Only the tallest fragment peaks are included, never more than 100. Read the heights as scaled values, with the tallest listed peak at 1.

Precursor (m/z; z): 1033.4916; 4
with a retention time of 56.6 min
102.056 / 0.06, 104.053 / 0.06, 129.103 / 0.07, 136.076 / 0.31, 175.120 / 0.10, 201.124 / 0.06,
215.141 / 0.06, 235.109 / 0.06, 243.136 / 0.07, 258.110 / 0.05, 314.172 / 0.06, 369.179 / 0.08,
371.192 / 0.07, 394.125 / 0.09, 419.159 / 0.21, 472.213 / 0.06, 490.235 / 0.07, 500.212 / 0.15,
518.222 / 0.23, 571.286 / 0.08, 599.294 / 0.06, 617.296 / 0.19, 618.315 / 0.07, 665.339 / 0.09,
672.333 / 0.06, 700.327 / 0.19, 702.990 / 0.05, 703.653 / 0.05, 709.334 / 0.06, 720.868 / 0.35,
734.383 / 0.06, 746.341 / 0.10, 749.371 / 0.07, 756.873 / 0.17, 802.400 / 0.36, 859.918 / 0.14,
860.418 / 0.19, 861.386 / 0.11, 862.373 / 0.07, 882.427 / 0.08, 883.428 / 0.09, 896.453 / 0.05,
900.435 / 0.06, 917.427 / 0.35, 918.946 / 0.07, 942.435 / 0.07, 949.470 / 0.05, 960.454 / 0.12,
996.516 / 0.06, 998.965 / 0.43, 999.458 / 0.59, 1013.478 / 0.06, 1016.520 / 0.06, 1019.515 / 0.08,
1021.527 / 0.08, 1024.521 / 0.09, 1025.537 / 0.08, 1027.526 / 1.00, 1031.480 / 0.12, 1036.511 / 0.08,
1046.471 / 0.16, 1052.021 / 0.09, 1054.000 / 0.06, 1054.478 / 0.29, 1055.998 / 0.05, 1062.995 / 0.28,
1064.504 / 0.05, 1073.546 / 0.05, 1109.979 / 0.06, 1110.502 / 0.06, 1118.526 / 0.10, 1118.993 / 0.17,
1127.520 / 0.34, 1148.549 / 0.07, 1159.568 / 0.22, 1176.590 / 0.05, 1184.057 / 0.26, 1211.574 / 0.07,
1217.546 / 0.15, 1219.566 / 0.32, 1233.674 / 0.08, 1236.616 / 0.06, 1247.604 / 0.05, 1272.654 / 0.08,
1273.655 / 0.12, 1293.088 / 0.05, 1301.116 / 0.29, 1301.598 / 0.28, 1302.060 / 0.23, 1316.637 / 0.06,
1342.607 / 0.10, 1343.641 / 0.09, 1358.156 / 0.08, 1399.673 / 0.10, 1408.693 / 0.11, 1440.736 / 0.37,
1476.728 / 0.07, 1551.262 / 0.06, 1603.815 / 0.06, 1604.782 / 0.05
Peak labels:
  175.12 y1
  917.43 y8
  1046.47 y9
  1159.57 y10
  1272.65 y11
  672.33 y12²⁺
  1440.74 y13
  720.87 y13²⁺
  1603.82 y14
  802.40 y14²⁺
  859.92 y15²⁺
  998.97 y17²⁺
  1063.00 y18²⁺
  1127.52 y19²⁺
  1184.06 y20²⁺
  1219.57 y21²⁺
  1301.12 y22²⁺
  419.16 b4
  518.22 b5
  617.30 b6
  746.34 b7
  861.39 b8
  960.45 b9
  1031.48 b10
  1217.55 b12
  1316.64 b13
  571.29 y10-H2O²⁺
  1054.00 y18-H2O²⁺
  1054.48 y18-NH3²⁺
  1118.53 y19-H2O²⁺
  1118.99 y19-NH3²⁺
  1399.67 y24-NH3²⁺
  500.21 b5-H2O
  599.29 b6-H2O
  942.44 b9-H2O
  1013.48 b10-H2O
  490.24 a5
  201.12 VT internal
  215.14 TL internal
  235.11 YA internal
  243.14 LE internal
  258.11 EQ internal
  314.17 DVV internal
  371.19 LEQ internal
  394.13 YDD internal
  102.06 immonium E
  104.05 immonium M
  136.08 immonium Y
  860.42 y15²⁺ M+1
  999.46 y17²⁺ M+1
  1273.66 y11 M+1
Candidates, best first:
1. ATMDVVEDVAGEVTLYALEQYDDYPALLED[Methyl]HFGGSQR	0.50
2. ATMDVVEDVAGEVTLYALEQYDDYPALLEDHFGGSQR[Methyl]	0.15
3. ATMDVVEDVAGEVTLYALEQYDDYPALLE[Methyl]DHFGGSQR	0.10
4. another sequence or form	0.25

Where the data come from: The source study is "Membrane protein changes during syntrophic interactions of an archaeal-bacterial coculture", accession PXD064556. Species in the dataset: Nitratidesulfovibrio vulgaris str. Hildenborough and Methanococcus maripaludis S2. Sample details: treatment: monoculture; material: whole cells; medium: CCMA medium, anaerobic, 37 °C; time: stationary phase. The digest was prepared with trypsin. Mass spectrometer Orbitrap Exploris 480, fragmentation HCD.